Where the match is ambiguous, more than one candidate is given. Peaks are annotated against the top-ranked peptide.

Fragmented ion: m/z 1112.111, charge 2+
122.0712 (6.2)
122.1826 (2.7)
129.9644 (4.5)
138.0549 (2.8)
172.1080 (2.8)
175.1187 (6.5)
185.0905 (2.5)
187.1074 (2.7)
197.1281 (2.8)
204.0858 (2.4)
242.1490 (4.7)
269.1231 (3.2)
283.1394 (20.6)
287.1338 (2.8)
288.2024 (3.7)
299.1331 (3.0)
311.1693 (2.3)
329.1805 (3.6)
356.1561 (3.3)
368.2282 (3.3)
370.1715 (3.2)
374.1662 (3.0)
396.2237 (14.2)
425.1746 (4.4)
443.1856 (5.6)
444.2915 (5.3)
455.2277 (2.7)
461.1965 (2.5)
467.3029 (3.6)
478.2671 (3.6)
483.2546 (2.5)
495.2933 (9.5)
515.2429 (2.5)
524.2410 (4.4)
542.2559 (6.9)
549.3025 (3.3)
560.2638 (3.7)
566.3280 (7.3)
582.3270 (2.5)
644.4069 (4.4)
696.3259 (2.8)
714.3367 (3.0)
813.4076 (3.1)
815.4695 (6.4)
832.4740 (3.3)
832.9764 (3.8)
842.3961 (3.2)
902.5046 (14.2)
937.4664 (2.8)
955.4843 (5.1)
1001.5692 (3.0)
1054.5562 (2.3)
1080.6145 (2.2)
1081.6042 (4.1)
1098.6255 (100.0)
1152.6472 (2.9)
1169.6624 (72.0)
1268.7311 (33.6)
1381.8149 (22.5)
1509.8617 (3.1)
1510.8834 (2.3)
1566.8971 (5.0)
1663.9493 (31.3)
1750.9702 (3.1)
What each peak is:
* 175.12 = y1
* 288.20 = y2
* 444.29 = y4
* 644.41 = y6
* 815.47 = y8
* 902.50 = y9
* 1001.57 = y10
* 1098.63 = y11
* 1169.66 = y12
* 1268.73 = y13
* 1381.81 = y14
* 1509.86 = y15
* 1566.90 = y16
* 1663.95 = y17
* 832.47 = y17^2
* 1750.97 = y18
* 242.15 = b3
* 329.18 = b4
* 560.26 = b7
* 714.34 = b9
* 842.40 = b10
* 955.48 = b11
* 1054.56 = b12
* 1080.61 = y11-H2O
* 1081.60 = y11-NH3
* 1152.65 = y12-NH3
* 311.17 = b4-H2O
* 455.23 = b6-H2O
* 542.26 = b7-H2O
* 696.33 = b9-H2O
* 937.47 = b11-H2O
* 185.09 = int. SP
* 187.11 = int. VS
* 197.13 = int. PV
* 283.14 = int. PGQ
* 370.17 = int. SPGQ
* 396.22 = int. PGQL
* 495.29 = int. PGQLV
* 566.33 = int. PGQLVA
* 832.98 = y17^2 M+1
Peptide: AAVSGSSPGQLVAPVSGNSLGVLR, 0.99
Calculated monoisotopic mass: 2222.2019 Da
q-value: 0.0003
Precursor neutral mass: 2222.207 Da
Residues whose order the peaks leave open: A1-V3, G5-S6, G17-N18, S19-L20, G21-V22

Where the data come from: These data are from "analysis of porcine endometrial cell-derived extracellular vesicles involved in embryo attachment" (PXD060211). Species: Sus scrofa domesticus. The study asks how hormone treatment of primary porcine endometrial cells changes the protein cargo of their secreted extracellular vesicles and their effect on embryo attachment. Vesicles from untreated cells and from cells treated with diestrus-like estradiol plus progesterone were compared by proteomics, with three biological replicates per group. Sample details: strain: primary endometrial cells; material: extracellular vesicles from cell culture medium; medium: DMEM without fetal bovine serum. Digest: trypsin. Instrument for these spectra: Q Exactive.